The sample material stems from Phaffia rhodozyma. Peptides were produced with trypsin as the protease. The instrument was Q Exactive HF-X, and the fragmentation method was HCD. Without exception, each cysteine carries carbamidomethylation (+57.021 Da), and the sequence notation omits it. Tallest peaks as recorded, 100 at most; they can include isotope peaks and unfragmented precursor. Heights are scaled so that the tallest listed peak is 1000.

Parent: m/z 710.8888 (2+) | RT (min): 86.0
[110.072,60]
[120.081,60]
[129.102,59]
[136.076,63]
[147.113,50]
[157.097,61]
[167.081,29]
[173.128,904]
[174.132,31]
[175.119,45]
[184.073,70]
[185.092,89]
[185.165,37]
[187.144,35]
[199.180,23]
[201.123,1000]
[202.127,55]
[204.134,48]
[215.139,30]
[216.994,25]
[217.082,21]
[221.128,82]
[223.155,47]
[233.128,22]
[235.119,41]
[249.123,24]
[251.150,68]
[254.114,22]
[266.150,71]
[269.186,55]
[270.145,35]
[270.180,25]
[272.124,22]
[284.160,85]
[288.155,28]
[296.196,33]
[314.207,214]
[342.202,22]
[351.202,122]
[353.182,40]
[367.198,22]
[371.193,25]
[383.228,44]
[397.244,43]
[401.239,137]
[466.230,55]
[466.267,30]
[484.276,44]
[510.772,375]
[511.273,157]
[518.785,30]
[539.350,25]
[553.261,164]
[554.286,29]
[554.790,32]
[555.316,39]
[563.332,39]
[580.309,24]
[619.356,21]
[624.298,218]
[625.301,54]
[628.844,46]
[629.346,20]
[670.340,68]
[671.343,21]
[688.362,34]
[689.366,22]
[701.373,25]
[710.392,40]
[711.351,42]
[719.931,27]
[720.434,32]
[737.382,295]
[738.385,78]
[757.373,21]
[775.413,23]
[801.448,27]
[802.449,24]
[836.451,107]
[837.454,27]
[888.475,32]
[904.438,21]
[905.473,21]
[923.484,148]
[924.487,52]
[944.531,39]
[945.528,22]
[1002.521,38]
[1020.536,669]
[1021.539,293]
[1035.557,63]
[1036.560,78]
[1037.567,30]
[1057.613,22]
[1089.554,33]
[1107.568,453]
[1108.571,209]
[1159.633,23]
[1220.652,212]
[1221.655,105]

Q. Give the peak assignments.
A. 147.113 y1 +K; 204.134 y2 +G; 351.202 y3 +F; 466.230 y4 +D; 553.261 y5 +S; 624.298 y6 +A; 737.382 y7 +L; 836.451 y8 +V; 923.484 y9 +S; 1020.536 y10 +P; 510.772 y10²⁺; 1107.568 y11 +S; 554.286 y11²⁺; 1220.652 y12 +I; 201.123 b2 +SI; 314.207 b3 +I; 401.239 b4 +S; 129.102 y1-H2O; 905.473 y9-H2O; 1002.521 y10-H2O; 1089.554 y11-H2O; 296.196 b3-H2O; 383.228 b4-H2O; 173.128 a2; 157.097 int. SP-CO; 167.081 int. SP-H2O; 185.092 int. SP; 254.114 int. SPS-H2O; 266.150 int. PSV-H2O; 272.124 int. SPS; 284.160 int. PSV; 371.193 int. SPSV; 397.244 int. PSVL; 555.316 int. PSVLAS; 120.081 F immonium; 174.132 a2 M+1; 202.127 b2 M+1; 511.273 y10²⁺ M+1; 554.790 y11²⁺ M+1; 625.301 y6 M+1; 738.385 y7 M+1; 837.454 y8 M+1; 924.487 y9 M+1; 1021.539 y10 M+1; 1108.571 y11 M+1; 1221.655 y12 M+1

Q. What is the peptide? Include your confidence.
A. SIISPSVLASDFGK, probability 99%

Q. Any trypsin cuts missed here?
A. No missed cleavages.

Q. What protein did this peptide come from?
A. Ribulose-phosphate 3-epimerase (A0A0F7SQZ1), residues 5 to 18.